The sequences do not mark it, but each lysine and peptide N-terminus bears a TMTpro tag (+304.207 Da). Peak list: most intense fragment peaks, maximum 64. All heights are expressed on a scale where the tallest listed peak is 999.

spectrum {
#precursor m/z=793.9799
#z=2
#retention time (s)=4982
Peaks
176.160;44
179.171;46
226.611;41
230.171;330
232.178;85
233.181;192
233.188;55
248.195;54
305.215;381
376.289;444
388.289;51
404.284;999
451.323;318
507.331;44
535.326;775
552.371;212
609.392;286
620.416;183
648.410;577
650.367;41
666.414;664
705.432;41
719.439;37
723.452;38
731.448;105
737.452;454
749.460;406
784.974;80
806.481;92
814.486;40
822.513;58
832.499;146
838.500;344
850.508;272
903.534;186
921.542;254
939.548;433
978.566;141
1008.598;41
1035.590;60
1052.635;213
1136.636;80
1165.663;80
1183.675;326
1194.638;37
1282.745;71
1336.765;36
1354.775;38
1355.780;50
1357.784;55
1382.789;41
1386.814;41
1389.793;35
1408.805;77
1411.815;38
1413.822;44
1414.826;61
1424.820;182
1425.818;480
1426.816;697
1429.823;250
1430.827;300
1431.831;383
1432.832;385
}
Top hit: VMLTTAGGTK - confident, 99%
Mods: only the fixed ones
Calculated monoisotopic mass: 1585.9359 Da
Backbone bonds with an ion: 9 of 9
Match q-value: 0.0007
Source protein: Unconventional myosin-VI (Myo6, Q64331)
Taxon: Mus musculus
Labelled peaks: 451.323 [y1]; 552.371 [y2]; 609.392 [y3]; 666.414 [y4]; 737.452 [y5]; 838.500 [y6]; 939.548 [y7]; 1052.635 [y8]; 1183.675 [y9]; 404.284 [b1]; 535.326 [b2]; 648.410 [b3]; 749.460 [b4]; 850.508 [b5]; 921.542 [b6]; 978.566 [b7]; 1035.590 [b8]; 1136.636 [b9]; 719.439 [y5-H2O]; 1165.663 [y9-H2O]; 731.448 [b4-H2O]; 832.499 [b5-H2O]; 903.534 [b6-H2O]; 376.289 [a1]; 507.331 [a2]; 620.416 [a3]; 822.513 [a5]; 784.974 [p-H2O 2+]; 305.215 [tag ion]

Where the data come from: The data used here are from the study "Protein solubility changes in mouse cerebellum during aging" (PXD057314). The sample material stems from Mus musculus. The study examines how protein solubility in mouse cerebellum changes with age, profiling soluble and insoluble (insolubilome) tissue fractions. Samples were pooled in one 18-plex TMT set, and each run is one basic pH reverse phase fraction of that pooled mix. Sample conditions: run type: fraction series; material: cerebellum; fraction: 30. Proteolytic enzyme: trypsin. Spectra were acquired by HCD fragmentation; the instrument was Orbitrap Exploris 480.